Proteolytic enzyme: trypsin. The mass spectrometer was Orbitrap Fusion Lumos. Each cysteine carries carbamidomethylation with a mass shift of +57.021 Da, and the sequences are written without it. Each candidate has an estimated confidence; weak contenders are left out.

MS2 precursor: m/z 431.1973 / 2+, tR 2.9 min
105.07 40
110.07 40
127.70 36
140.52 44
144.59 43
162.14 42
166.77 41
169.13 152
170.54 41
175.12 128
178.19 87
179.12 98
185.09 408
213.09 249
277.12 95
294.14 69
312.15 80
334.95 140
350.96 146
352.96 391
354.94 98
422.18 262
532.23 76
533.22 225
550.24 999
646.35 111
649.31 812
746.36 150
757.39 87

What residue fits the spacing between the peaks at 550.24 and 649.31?
Measured gap 99.07 versus residue mass 99.07: a match to valine (V).

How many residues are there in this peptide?
Its length is 7 residues.

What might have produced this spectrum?
DPVQCSR - near certain, 99%

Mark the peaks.
mz,ion
175.12,y1
185.09,a2
213.09,b2
294.14,b3-18
312.15,b3
422.18,y3
532.23,y4-18
533.22,y4-17
550.24,y4
649.31,y5
746.36,y6

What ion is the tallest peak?
The m/z 550.24 peak is y4, meaning the last 4 residues (QCSR), charge 1+.

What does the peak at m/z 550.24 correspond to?
mz=550.24; ion=y4; description=the last 4 residues (QCSR), charge 1+